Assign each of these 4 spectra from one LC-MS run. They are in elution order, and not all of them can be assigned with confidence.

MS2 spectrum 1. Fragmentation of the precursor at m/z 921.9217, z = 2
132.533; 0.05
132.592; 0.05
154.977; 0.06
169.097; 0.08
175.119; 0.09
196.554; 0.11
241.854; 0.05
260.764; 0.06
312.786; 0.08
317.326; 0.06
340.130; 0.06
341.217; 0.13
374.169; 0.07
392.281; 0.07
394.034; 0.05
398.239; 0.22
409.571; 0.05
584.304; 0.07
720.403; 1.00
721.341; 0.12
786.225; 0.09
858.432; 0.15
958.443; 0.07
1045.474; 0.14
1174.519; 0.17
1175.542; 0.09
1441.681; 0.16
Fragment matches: -
Top candidate: not identified

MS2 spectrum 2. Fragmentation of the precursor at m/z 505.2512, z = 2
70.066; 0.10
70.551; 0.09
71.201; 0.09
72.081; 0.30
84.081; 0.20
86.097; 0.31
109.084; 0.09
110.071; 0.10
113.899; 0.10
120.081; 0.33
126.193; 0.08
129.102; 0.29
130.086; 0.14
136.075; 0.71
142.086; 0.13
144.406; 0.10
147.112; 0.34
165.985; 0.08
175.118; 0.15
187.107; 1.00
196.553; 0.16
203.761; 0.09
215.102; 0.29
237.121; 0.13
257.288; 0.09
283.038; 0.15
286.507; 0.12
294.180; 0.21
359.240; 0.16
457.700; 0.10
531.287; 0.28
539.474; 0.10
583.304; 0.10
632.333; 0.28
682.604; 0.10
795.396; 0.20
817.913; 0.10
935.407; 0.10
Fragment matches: 175.118 = y1+ | 359.240 = y3+ | 531.287 = y5+ | 632.333 = y6+ | 795.396 = y7+ | 215.102 = b2+ | 187.107 = a2+ | 72.081 = imm(V) | 86.097 = imm(L/I) | 136.075 = imm(Y)
Top candidate: DVYTGDALR
Confidence in the match: strong, 90%

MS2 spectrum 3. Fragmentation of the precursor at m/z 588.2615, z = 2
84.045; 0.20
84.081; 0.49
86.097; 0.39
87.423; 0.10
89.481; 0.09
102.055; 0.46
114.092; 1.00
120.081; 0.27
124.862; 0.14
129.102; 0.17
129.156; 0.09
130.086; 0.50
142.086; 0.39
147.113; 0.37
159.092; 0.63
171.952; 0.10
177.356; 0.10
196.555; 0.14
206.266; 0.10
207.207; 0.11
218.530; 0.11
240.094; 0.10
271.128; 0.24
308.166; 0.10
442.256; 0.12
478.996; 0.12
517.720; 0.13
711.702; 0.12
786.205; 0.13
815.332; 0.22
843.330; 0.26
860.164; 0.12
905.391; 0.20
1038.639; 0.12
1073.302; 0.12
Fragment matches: -
Top candidate: unidentified

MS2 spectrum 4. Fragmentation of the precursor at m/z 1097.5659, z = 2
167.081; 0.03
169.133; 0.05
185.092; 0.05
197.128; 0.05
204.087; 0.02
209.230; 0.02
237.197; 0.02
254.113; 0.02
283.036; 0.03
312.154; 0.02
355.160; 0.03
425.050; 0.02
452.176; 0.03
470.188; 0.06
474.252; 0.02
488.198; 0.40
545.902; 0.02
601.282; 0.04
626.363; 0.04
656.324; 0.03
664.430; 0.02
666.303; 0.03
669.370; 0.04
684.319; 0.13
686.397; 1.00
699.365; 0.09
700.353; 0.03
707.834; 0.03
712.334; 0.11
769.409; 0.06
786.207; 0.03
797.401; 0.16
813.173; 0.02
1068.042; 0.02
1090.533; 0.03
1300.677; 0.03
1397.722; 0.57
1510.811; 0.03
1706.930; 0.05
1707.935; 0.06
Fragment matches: 686.397 = y6+ | 1090.533 = y10+ | 1300.677 = y12+ | 1397.722 = y13+ | 699.365 = y13++ | 1510.811 = y14+ | 1706.930 = y16+ | 185.092 = b2+ | 488.198 = b5+ | 684.319 = b7+ | 797.401 = b8+ | 669.370 = y6-NH3+ | 167.081 = b2-H2O+ | 254.113 = b3-H2O+ | 355.160 = b4-H2O+ | 470.188 = b5-H2O+ | 666.303 = b7-H2O+ | 656.324 = a7+ | 769.409 = a8+ | 169.133 = internal PV-CO | 197.128 = internal PV | 312.154 = internal DPV | 1707.935 = y16+ M+1
Top candidate: PSSTDPVIPPITMGDPPIGFR
Confidence in the match: strong, 90%

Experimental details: The biological material was derived from Sparus aurata. Sample conditions: material: liver; trial: net handling; time: 45 days. Proteins were subjected to digestion with trypsin. The peptides were measured on Q Exactive.